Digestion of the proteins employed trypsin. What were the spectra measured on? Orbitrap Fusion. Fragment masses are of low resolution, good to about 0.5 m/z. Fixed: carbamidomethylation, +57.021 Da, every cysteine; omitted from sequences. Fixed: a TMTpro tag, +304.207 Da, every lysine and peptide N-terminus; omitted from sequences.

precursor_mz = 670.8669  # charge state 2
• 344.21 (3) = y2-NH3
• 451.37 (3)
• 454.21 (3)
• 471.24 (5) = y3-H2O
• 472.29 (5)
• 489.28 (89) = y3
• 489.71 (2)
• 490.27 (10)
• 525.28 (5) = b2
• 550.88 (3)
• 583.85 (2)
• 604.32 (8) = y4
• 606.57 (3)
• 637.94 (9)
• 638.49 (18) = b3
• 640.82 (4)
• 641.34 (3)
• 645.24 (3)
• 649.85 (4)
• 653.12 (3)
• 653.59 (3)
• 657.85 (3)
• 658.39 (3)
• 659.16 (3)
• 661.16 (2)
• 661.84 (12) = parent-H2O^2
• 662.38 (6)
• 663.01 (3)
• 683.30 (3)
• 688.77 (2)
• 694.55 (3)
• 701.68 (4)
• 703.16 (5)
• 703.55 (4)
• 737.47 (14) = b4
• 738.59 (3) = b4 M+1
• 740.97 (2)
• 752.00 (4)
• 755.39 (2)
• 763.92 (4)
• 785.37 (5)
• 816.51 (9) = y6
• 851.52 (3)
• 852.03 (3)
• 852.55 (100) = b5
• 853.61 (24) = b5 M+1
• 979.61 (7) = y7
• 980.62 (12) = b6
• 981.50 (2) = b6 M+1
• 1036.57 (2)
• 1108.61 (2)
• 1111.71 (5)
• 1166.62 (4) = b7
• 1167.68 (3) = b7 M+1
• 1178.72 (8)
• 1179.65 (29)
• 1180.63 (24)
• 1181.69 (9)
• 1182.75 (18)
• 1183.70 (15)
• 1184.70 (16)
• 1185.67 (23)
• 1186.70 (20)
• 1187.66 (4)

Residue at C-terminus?
That is arginine (R).

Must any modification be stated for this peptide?
The answer is no.

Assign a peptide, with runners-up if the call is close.
  GYLVDQWR, probability 0.99

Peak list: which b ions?
b2, b3, b4, b5, b6 and b7.